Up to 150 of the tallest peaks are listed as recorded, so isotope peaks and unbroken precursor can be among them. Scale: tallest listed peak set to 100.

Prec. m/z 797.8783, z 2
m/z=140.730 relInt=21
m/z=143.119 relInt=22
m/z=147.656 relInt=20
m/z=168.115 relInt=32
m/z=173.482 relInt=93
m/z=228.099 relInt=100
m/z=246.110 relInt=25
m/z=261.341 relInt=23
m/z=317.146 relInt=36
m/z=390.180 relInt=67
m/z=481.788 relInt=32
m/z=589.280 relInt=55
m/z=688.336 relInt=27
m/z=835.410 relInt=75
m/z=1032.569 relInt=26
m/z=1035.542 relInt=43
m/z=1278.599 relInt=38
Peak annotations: y3 +HAY 390.18; y5 +AQ 589.28; y6 +V 688.34; y7 +F 835.41; y9 +SL 1035.54; y11 +DQ 1278.60; b3 +SSA 246.11; b4 +A 317.15; b3-H2O 228.10
Peptide: SSAADQSLFVAQHAY 99%
Mods: none | Formula: C70H103N19O24 | Precursor mass error: -0.2 ppm | Intensity explained: 63% | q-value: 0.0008 | Protein: Fructose-bisphosphate aldolase (MEDL_41564, A0A8S3T4S1) | Measured neutral mass: 1593.742 Da | Order not shown by the fragments: S1-A3, D5-Q6, S7-L8, A11-Q12, H13-Y15

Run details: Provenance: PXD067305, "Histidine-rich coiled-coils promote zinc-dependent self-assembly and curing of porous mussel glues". Species: Mytilus edulis. Gel bands reduced with DTT, alkylated with iodoacetic acid, trypsin digested; nano-LC on Acclaim PepMap C18, 3 h 2-35% acetonitrile gradient; Orbitrap Fusion, MS1 120,000 resolution, HCD MS2 at top speed. Digestion of the proteins employed trypsin. Data acquired on Orbitrap Fusion.